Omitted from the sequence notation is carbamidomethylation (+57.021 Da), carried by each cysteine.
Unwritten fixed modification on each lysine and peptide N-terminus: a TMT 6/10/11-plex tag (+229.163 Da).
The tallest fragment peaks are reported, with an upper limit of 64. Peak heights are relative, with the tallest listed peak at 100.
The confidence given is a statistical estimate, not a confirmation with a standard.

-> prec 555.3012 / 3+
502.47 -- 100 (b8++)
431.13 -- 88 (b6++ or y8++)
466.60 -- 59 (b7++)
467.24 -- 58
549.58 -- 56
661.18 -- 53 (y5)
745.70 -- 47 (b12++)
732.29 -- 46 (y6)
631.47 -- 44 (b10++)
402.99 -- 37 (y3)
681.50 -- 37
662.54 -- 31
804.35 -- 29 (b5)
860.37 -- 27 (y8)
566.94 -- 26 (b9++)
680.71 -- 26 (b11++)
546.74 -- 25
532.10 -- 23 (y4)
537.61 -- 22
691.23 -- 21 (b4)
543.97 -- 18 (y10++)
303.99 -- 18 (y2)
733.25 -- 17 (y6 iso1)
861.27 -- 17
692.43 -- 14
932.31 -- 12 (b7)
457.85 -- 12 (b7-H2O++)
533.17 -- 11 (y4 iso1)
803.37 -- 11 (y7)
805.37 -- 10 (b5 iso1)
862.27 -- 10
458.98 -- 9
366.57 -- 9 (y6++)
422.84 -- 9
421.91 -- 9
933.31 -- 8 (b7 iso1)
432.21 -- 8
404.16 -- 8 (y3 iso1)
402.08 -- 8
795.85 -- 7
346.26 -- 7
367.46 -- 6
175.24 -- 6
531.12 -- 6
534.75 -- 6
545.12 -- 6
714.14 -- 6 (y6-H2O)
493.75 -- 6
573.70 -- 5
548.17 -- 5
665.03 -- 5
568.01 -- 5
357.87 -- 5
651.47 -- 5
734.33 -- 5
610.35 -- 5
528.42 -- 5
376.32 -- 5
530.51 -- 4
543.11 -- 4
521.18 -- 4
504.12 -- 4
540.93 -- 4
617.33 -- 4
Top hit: ISFNLGAAEEVER
Posterior probability: 0.99
Monoisotopic mass: 1662.8780 Da
Bonds covered: 10 of 12
Precursor neutral mass: 1662.882 Da

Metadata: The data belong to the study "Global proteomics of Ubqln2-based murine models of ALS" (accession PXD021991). Species in the dataset: Homo sapiens and Mus musculus. Conditions of this sample: material: hippocampus; tmt channels: Ubqln2 knockout and wild type littermates mixed; method: TMT10-plex SPS-MS3, Orbitrap Fusion; fraction: 9. For digestion, trypsin was used. Method used for fragmentation: CID. Expect fragment mass errors of up to 0.5 m/z.